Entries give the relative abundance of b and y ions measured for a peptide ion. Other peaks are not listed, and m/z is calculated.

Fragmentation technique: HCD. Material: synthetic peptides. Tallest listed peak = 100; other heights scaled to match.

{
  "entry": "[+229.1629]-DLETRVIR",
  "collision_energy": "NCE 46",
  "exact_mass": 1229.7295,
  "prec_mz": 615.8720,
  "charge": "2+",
  "mz": [175.119, 288.203, 322.714, 345.197, 387.271, 422.740, 443.777, 458.281, 472.274, 528.816, 543.373, 587.324, 644.420, 688.371, 886.547, 943.541],
  "relInt": [100, 14, 10, 77, 17, 30, 13, 40, 4, 3, 2, 71, 5, 20, 6, 2],
  "ann": ["y1", "y2", "y5(2+)", "b1", "y3", "b5(2+)", "y7(2+)", "b2", "b6(2+)", "b7(2+)", "y4", "b3", "y5", "b4", "y7", "b6"]
}

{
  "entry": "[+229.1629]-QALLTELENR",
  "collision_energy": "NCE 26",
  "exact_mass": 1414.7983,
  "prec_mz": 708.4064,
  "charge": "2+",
  "mz": [175.119, 289.162, 358.229, 418.204, 429.266, 531.289, 542.350, 655.434, 756.482, 761.379, 874.463, 885.524, 987.547, 998.608, 1058.584, 1127.651, 1241.694],
  "relInt": [26, 100, 54, 4, 29, 47, 32, 33, 15, 20, 21, 45, 18, 15, 37, 53, 14],
  "ann": ["y1", "y2", "b1", "y3", "b2", "y4", "b3", "b4", "b5", "y6", "y7", "b6", "y8", "b7", "y9", "b8", "b9"]
}

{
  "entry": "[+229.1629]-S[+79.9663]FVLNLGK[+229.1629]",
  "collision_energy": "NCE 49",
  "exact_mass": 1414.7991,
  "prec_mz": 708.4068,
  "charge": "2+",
  "mz": [376.276, 397.169, 433.297, 546.381, 643.305, 660.424, 773.508, 872.577],
  "relInt": [57, 34, 100, 40, 5, 35, 25, 4],
  "ann": ["y1", "b1", "y2", "y3", "b3", "y4", "y5", "y6"]
}

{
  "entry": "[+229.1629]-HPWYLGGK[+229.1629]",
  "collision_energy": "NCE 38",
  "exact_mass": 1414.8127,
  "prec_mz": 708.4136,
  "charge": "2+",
  "mz": [367.229, 376.276, 433.297, 464.282, 490.319, 525.303, 603.403, 650.361, 766.466, 813.424, 926.509, 952.545, 1049.598],
  "relInt": [100, 12, 13, 3, 43, 4, 37, 8, 33, 8, 3, 14, 91],
  "ann": ["b1", "y1", "y2", "b2", "y3", "y7(2+)", "y4", "b3", "y5", "b4", "b5", "y6", "y7"]
}

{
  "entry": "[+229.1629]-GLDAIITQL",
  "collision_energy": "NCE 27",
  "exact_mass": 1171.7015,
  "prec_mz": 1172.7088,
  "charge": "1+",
  "mz": [260.160, 287.192, 361.208, 400.276, 515.303, 586.340, 699.424, 812.508, 913.556, 1041.614],
  "relInt": [1, 2, 1, 7, 52, 31, 92, 100, 42, 36],
  "ann": ["y2", "b1", "y3", "b2", "b3", "b4", "b5", "b6", "b7", "b8"]
}

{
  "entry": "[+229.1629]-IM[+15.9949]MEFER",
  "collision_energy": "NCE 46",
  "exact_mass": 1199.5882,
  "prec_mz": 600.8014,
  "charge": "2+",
  "mz": [175.119, 304.162, 343.254, 451.230, 490.290, 580.273, 621.330, 711.313, 750.373],
  "relInt": [100, 7, 33, 23, 12, 5, 4, 9, 4],
  "ann": ["y1", "y2", "b1", "y3", "b2", "y4", "b3", "y5", "b4"]
}